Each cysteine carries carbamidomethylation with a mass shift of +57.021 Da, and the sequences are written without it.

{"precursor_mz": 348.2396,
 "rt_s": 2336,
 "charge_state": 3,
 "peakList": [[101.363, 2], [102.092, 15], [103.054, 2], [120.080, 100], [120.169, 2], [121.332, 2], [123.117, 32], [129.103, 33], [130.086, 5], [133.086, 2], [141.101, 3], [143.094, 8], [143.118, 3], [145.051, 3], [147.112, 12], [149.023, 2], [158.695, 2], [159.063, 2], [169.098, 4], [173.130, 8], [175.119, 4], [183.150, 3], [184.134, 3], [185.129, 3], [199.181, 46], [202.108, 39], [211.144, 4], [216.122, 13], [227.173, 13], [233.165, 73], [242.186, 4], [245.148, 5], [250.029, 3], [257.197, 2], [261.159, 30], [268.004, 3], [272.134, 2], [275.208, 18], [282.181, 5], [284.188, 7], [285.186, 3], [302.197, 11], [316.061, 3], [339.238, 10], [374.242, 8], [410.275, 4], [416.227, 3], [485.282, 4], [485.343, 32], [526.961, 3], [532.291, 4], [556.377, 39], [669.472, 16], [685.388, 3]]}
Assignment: LLFIAPLKK (very high)
Monoisotopic mass: 1041.6950 Da; Mass error: +1.8 ppm; Backbone bonds with an ion: 6 of 8; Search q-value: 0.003
Fragment ions:
120.08	Imm-F
233.17	internal LF-28
199.18	a2
556.38	y5
129.10	y1-18
485.34	y4
261.16	internal LF
275.21	y2
669.47	y6
227.17	b2
147.11	y1
339.24	internal PLK
374.24	b3
282.18	internal IAP
130.09	y1-17
410.28	internal APLK
211.14	internal PL
169.10	internal AP
242.19	internal LK
183.15	internal PL-28
185.13	internal IA
141.10	internal AP-28
257.20	y2-18

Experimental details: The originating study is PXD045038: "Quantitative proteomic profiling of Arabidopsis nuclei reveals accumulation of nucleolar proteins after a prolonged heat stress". The origin of the sample is Arabidopsis thaliana. Recorded for this sample: strain: Col-0; material: seedling nuclei; time: 15-day-old seedlings; medium: MS medium with 1% sucrose; extract: nuclear protein extract. Digestion protease: trypsin. Spectra were acquired on Q Exactive Plus.